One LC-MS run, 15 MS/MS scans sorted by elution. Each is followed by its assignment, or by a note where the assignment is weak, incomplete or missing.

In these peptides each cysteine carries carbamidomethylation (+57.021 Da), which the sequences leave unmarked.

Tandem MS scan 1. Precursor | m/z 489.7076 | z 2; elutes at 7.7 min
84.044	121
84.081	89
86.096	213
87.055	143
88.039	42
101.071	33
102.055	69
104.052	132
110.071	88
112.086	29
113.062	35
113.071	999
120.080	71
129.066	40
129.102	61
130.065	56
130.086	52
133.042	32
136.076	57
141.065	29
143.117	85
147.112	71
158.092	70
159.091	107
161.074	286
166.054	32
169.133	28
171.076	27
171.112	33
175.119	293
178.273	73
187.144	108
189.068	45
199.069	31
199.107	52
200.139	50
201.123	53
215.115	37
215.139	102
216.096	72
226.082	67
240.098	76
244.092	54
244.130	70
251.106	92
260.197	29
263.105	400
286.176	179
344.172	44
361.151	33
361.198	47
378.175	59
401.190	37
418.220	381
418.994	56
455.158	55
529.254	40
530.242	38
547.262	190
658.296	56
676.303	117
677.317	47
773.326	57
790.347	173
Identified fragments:
immonium E-H2O: 84.044
immonium N: 87.055
immonium E: 102.055
immonium M: 104.052
immonium R-NH3: 112.086
y1-NH3: 158.092
immonium W: 159.091
a2: 161.074
y1: 175.119
b2: 189.068
y2-NH3: 344.172
y2: 361.198
y3-NH3: 401.190
y3: 418.220
y4-H2O: 529.254
y4: 547.262
y5-H2O: 658.296
y5: 676.303
y6-NH3: 773.326
y6: 790.347
Potential peptides:
  GMNEEGWR, 99%
Formula: C40H59N13O14S
Mass error: -1.9 ppm

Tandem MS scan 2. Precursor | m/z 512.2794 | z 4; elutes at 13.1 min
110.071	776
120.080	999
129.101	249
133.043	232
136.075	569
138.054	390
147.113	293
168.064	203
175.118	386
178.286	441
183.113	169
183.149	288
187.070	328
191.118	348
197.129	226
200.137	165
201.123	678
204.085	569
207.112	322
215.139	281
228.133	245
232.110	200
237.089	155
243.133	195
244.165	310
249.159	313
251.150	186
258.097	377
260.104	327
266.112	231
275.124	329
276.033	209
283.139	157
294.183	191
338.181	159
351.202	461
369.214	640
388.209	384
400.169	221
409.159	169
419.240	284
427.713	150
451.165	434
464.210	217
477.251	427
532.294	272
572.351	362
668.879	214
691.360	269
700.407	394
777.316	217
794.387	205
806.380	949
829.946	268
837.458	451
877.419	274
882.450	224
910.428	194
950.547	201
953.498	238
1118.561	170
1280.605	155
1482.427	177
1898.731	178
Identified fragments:
immonium H: 110.071
y1: 175.118
b4++: 243.133
b2: 251.150
b3: 388.209
y7++: 419.240
y5: 572.351
y6: 700.407
y15++: 829.946
y7: 837.458
y8: 950.547
Potential peptides:
  IHHPPEASVQIHQVAQVR, 90%
Formula: C90H144N30O25
Mass error: -1.7 ppm

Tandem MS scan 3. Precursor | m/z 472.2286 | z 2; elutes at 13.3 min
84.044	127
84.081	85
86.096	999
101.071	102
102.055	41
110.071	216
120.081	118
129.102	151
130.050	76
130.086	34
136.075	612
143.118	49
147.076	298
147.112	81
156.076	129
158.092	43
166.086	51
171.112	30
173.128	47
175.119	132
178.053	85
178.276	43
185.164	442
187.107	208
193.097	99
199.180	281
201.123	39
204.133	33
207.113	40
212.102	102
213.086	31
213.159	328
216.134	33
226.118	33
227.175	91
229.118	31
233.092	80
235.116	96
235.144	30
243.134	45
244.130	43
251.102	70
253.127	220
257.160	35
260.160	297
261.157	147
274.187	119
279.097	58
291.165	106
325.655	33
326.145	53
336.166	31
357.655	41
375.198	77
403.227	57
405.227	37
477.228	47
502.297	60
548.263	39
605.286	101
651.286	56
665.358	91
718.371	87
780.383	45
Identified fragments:
immonium E-H2O: 84.044
immonium E: 102.055
immonium Y: 136.075
y1-NH3: 158.092
y1: 175.119
a2: 251.102
y2-NH3: 257.160
y2: 274.187
b2: 279.097
y3: 403.227
y4: 502.297
y5: 665.358
y6: 780.383
Potential peptides:
  YDYVEVR, 95%
Formula: C43H62N10O14
Mass error: -2.2 ppm

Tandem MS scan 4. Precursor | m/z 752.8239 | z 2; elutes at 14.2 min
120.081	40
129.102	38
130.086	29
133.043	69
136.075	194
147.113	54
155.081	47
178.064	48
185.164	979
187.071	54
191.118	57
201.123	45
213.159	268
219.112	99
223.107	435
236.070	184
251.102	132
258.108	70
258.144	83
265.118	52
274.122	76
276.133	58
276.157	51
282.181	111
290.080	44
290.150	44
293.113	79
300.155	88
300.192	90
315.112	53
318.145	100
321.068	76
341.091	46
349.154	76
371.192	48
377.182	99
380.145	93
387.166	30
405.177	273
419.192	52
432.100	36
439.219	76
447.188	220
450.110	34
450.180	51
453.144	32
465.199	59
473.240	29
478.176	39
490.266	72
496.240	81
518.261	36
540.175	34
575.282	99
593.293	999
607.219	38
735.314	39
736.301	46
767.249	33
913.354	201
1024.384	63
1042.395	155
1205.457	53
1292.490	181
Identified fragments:
y1-H2O: 129.102
y1-NH3: 130.086
immonium C(cam): 133.043
immonium Y: 136.075
y1: 147.113
internal-PG: 155.081
a2: 185.164
internal-IS: 201.123
b2: 213.159
internal-SY-CO: 223.107
internal-SY: 251.102
y2-H2O: 258.144
internal-YE-CO: 265.118
y2: 276.157
b3-H2O: 282.181
internal-EC: 290.080
internal-YE: 293.113
b3: 300.192
internal-CPG: 315.112
internal-PGY: 318.145
internal-CC: 321.068
internal-SYE: 380.145
internal-ECC-H2O: 432.100
y3: 439.219
internal-PGYE: 447.188
internal-ECC: 450.110
internal-YEC: 453.144
internal-CPGY: 478.176
y4: 496.240
internal-SYEC: 540.175
y5-H2O: 575.282
y5: 593.293
y6-H2O: 735.314
y6-NH3: 736.301
y7: 913.354
y8-H2O: 1024.384
y8: 1042.395
y9: 1205.457
y10: 1292.490
Potential peptides:
  VISYECCPGYEK, 99%
Formula: C65H97N15O22S2
Mass error: -2.8 ppm

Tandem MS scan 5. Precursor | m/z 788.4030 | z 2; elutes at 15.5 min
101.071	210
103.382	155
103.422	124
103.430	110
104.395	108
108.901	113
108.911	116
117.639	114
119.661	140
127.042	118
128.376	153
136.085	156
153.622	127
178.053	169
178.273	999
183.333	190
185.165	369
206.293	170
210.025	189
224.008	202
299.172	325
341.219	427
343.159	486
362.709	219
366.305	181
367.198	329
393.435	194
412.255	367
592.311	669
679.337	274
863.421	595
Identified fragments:
immonium Q: 101.071
a2: 185.165
internal-VQA: 299.172
b3: 341.219
y3: 367.198
b4: 412.255
y5: 592.311
y6: 679.337
y8: 863.421
Potential peptides:
  LVQAVSDPSSPQYGK, 90%
Formula: C69H110N18O24
Mass error: -1.6 ppm

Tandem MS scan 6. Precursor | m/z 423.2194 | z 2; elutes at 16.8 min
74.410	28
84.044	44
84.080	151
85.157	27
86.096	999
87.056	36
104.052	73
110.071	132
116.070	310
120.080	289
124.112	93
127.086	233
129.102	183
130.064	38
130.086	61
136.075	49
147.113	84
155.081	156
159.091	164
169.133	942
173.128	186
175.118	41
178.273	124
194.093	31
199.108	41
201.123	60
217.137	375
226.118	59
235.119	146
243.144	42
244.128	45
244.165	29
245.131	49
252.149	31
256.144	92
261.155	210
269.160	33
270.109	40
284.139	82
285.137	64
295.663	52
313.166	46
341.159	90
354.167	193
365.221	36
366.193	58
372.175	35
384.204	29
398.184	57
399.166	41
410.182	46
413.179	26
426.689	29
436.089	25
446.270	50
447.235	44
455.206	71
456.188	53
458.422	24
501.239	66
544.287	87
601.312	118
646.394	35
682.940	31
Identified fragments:
immonium K-NH3: 84.080
immonium L/I: 86.096
immonium N: 87.056
immonium M: 104.052
y1-H2O: 129.102
y1-NH3: 130.086
y1: 147.113
immonium W: 159.091
a2: 217.137
y2-H2O: 243.144
y2-NH3: 244.128
b2: 245.131
y2: 261.155
b3-H2O: 284.139
internal-GPW: 341.159
internal-PWN: 398.184
y3: 447.235
internal-GPWN: 455.206
y4: 544.287
y5: 601.312
Potential peptides:
  LMGPWNK, 85%
Formula: C39H60N10O9S
Mass error: -2.7 ppm

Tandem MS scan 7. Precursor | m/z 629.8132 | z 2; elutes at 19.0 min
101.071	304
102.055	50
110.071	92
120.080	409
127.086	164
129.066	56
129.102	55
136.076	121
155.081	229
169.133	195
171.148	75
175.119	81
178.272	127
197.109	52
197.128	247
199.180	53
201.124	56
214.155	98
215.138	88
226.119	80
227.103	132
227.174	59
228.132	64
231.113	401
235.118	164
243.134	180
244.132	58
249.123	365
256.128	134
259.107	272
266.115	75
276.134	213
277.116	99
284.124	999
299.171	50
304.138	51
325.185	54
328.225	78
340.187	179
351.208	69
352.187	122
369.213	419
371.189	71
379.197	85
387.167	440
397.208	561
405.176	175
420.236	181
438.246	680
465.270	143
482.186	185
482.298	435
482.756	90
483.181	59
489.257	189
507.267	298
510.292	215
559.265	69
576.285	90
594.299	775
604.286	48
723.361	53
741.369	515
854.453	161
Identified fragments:
immonium Q: 101.071
a1: 102.055
immonium H: 110.071
immonium F: 120.080
y1-H2O: 129.102
a2: 249.123
b2-H2O: 259.107
b2: 277.116
internal-S(-h2o)PH: 304.138
y7++: 371.189
b3-H2O: 387.167
b3: 405.176
y4-H2O: 420.236
y4: 438.246
y9-H2O++: 482.756
y5-H2O: 489.257
y5: 507.267
y6-H2O: 576.285
y6: 594.299
y7-H2O: 723.361
y7: 741.369
y8: 854.453
Potential peptides:
  EFQLFSS(-h2o)PHGK, 85%
Formula: C59H83N15O16
Mass error: -1.9 ppm

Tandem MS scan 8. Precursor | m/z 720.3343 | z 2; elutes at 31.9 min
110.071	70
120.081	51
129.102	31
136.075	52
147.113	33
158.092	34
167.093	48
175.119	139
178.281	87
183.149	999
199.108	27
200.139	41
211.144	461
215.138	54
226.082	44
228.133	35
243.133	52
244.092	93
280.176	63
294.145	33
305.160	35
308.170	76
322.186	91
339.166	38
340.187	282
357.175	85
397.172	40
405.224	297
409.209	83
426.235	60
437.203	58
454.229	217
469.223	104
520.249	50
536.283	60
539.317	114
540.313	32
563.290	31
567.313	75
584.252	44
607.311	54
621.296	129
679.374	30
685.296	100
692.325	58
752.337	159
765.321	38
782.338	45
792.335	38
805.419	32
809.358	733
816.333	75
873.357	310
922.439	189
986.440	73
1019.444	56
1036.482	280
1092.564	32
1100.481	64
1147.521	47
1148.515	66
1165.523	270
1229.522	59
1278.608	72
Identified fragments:
immonium F: 120.081
y1-NH3: 158.092
y1: 175.119
a2: 183.149
internal-NL-CO: 200.139
b2: 211.144
internal-LE-CO: 215.138
internal-EN-H2O: 226.082
internal-NL: 228.133
internal-LE: 243.133
internal-EN: 244.092
y2-NH3: 305.160
y2: 322.186
internal-LEN-H2O: 339.166
b3: 340.187
internal-LEN: 357.175
y3-CH4SO: 405.224
a4: 426.235
b4-NH3: 437.203
b4: 454.229
y3: 469.223
y4-CH4SO: 520.249
a5: 539.317
b5: 567.313
y4: 584.252
b6-NH3: 607.311
y5-CH4SO: 621.296
y5: 685.296
y6-CH4SO: 752.337
y7-CH4SO: 809.358
y6: 816.333
y7: 873.357
y8-CH4SO: 922.439
y8: 986.440
y9-CH4SO: 1036.482
y9: 1100.481
y10-CH4SO: 1165.523
y10: 1229.522
y11-CH4SO: 1278.608
Potential peptides:
  PLENLGMTDM(ox)FR, 99%
Formula: C61H98N16O20S2
Mass error: -3.1 ppm

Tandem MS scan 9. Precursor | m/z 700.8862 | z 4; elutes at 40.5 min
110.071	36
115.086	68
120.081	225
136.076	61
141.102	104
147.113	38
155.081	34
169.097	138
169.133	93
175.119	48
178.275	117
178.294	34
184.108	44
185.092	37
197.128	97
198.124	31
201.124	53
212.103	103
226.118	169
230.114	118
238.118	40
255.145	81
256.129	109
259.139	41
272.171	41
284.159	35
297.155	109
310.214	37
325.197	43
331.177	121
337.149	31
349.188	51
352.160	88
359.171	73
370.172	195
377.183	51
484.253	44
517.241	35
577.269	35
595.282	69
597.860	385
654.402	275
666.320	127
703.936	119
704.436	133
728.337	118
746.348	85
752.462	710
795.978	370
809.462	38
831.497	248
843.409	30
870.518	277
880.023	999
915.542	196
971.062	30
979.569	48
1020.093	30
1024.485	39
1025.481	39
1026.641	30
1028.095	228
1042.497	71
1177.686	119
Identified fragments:
immonium F: 120.081
internal-AP-CO: 141.102
internal-PG: 155.081
internal-AP: 169.097
internal-PV-CO: 169.133
y1: 175.119
internal-SP: 185.092
internal-PV: 197.128
internal-QP-CO: 198.124
b3-H2O: 212.103
internal-QP: 226.118
b3: 230.114
internal-PAS-H2O: 238.118
y2-NH3: 255.145
internal-PAS: 256.129
y2: 272.171
internal-SPV: 284.159
internal-PQA: 297.155
internal-PVL: 310.214
internal-PAR: 325.197
a4: 349.188
b4-H2O: 359.171
internal-PGSQ: 370.172
b4: 377.183
internal-PGSQPQ: 595.282
y11++: 597.860
y12++: 654.402
y13++: 703.936
y13++ iso1: 704.436
b8-H2O: 728.337
b8: 746.348
y14++: 752.462
y15++: 795.978
y16++: 831.497
y8: 870.518
y17++: 880.023
y18++: 915.542
y19-NH3++: 971.062
y19++: 979.569
b11-H2O: 1024.485
b11-H2O iso1: 1025.481
y20++: 1028.095
b11: 1042.497
y11-NH3: 1177.686
Potential peptides:
  AGTFPGSQPQAPASPVLPARPPPPPLPR, 99%
Formula: C129H202N36O34
Mass error: -1.0 ppm

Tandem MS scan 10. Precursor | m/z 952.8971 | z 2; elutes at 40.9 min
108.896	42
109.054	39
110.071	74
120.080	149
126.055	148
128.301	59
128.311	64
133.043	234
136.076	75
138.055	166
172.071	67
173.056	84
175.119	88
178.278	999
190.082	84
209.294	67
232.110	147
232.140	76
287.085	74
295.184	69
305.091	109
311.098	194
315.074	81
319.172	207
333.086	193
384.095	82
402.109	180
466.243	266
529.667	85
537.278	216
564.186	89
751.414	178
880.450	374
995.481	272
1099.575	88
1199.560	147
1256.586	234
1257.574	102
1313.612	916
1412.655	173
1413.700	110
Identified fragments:
immonium F: 120.080
immonium C(cam): 133.043
internal-GGG: 172.071
b2: 173.056
y1: 175.119
y2: 232.140
a3: 305.091
b3-H2O: 315.074
y3: 319.172
b3: 333.086
y4: 466.243
y5: 537.278
y7: 751.414
y8: 880.450
y9: 995.481
y11: 1199.560
y12: 1256.586
y13: 1313.612
Potential peptides:
  N(deam)GCCVGGGFDETLAFSGR, 90%
Formula: C78H117N23O29S2
Mass error: -1.7 ppm

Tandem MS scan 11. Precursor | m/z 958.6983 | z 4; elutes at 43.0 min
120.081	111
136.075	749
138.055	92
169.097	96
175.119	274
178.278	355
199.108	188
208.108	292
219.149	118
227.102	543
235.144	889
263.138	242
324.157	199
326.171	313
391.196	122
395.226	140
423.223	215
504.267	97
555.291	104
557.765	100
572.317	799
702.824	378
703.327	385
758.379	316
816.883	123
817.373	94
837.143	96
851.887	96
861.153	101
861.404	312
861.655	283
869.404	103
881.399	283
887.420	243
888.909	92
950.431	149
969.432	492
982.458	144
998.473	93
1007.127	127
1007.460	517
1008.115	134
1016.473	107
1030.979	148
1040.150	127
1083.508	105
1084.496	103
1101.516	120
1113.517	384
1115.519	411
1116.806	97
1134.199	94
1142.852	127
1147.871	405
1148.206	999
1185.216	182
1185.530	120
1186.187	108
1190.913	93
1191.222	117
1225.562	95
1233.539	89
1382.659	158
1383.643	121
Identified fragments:
immonium F: 120.081
immonium Y: 136.075
internal-PA: 169.097
y1: 175.119
internal-TP: 199.108
internal-PE: 227.102
a2: 235.144
b2: 263.138
internal-PPE: 324.157
internal-PEV: 326.171
b3: 391.196
internal-PPEV: 423.223
y5-NH3: 555.291
y5: 572.317
y7: 758.379
y15++: 816.883
y31++++: 861.153
y31++++ iso1: 861.404
y31++++ iso2: 861.655
y8-H2O: 869.404
y16++: 881.399
y8: 887.420
y25+++: 950.431
y26+++: 969.432
y27+++: 1007.127
y9: 1016.473
y28+++: 1040.150
y10: 1113.517
y30+++: 1115.519
y31+++: 1147.871
y31+++ iso1: 1148.206
b21++: 1225.562
y13: 1382.659
Potential peptides:
  YVQPPEVIGPMRPEQFSDEVEPATPEEGEPATQR + a sodium ion in place of a proton (+21.982 Da) (site open), 40%

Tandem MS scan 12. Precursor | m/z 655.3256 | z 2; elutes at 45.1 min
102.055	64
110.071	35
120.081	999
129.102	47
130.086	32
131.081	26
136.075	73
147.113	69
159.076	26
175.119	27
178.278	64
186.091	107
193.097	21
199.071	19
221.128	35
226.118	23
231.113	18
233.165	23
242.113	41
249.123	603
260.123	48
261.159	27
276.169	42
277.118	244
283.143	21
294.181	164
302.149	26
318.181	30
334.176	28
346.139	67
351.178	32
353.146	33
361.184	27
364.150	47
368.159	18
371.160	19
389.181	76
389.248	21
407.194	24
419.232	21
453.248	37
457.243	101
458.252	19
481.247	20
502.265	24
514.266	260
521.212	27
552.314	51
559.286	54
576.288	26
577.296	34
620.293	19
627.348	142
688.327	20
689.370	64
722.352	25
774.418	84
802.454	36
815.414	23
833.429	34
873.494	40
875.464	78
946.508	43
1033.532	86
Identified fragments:
immonium E: 102.055
immonium F: 120.081
y1-H2O: 129.102
y1-NH3: 130.086
internal-SA-CO: 131.081
immonium Y: 136.075
y1: 147.113
internal-SA: 159.076
internal-FL-CO: 233.165
internal-SAT-H2O: 242.113
a2: 249.123
internal-SAT: 260.123
internal-FL: 261.159
y2-H2O: 276.169
b2: 277.118
y2: 294.181
internal-FLG: 318.181
internal-LGY: 334.176
b3-H2O: 346.139
b3: 364.150
internal-GYF: 368.159
internal-SATF: 407.194
internal-TFLG: 419.232
y3: 457.243
internal-FLGY: 481.247
y4: 514.266
y5: 627.348
y6: 774.418
y7: 875.464
y8: 946.508
y9: 1033.532
Potential peptides:
  FESATFLGYFK, 99%
Formula: C65H88N12O17
Mass error: -1.8 ppm

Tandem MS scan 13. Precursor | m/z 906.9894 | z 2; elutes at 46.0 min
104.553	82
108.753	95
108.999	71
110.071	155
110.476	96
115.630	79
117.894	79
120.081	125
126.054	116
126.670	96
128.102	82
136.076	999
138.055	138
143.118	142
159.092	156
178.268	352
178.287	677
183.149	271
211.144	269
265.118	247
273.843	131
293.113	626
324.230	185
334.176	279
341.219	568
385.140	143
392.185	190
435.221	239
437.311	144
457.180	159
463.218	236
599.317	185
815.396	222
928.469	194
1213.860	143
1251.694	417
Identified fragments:
immonium Y: 136.076
a2: 143.118
internal-PII: 324.230
b3: 334.176
y3: 341.219
a4: 435.221
internal-PIII: 437.311
b4: 463.218
y6: 599.317
y8: 815.396
y9: 928.469
y12: 1251.694
Potential peptides:
  GIYEVPIIITDSGNPPK, 90%
Formula: C83H133N19O26
Mass error: -1.5 ppm

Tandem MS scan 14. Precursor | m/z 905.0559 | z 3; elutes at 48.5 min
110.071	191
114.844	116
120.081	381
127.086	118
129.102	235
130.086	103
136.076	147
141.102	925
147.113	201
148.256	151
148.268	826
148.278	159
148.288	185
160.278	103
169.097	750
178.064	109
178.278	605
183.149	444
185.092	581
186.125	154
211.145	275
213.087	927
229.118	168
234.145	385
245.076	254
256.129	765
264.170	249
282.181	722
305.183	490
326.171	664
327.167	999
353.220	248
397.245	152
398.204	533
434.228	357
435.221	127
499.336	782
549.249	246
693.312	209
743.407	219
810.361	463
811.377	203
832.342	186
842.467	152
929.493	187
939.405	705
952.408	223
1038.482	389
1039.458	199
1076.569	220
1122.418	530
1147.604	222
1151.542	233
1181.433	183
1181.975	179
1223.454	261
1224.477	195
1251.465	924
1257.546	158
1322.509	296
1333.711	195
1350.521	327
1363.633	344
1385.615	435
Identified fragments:
immonium F: 120.081
y1-H2O: 129.102
y1-NH3: 130.086
a2: 141.102
y1: 147.113
b2: 169.097
y2: 234.145
b3-H2O: 264.170
b3: 282.181
y3: 305.183
internal-EVP: 326.171
b4: 353.220
y4: 434.228
y5: 549.249
y7: 810.361
y8: 939.405
y9: 1038.482
b11: 1122.418
y10: 1151.542
b12: 1251.465
b13: 1350.521
y12: 1363.633
Potential peptides:
  APLATGEDDDDEVPDLVENFDEASK plus a sodium ion in place of a proton (+21.982 Da), site not determined, 90%

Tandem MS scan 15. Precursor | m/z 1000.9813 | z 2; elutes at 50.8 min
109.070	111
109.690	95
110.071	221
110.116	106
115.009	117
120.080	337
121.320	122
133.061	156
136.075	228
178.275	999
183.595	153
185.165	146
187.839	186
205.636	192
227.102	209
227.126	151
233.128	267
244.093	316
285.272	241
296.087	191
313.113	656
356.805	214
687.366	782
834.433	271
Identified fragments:
immonium F: 120.080
immonium Y: 136.075
internal-PE: 227.102
b2: 244.093
b3-H2O: 313.113
y6: 687.366
y7: 834.433
Potential peptides:
  DQSFPYQSITFPELSNK, 60%

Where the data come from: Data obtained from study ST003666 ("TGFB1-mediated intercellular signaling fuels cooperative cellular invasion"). Material from Homo sapiens was analysed. Sample conditions: material: conditioned medium; strain: follower subpopulation. Peptides were produced with trypsin as the protease. Acquired on Thermo Orbitrap Fusion Lumos Tribrid with HCD.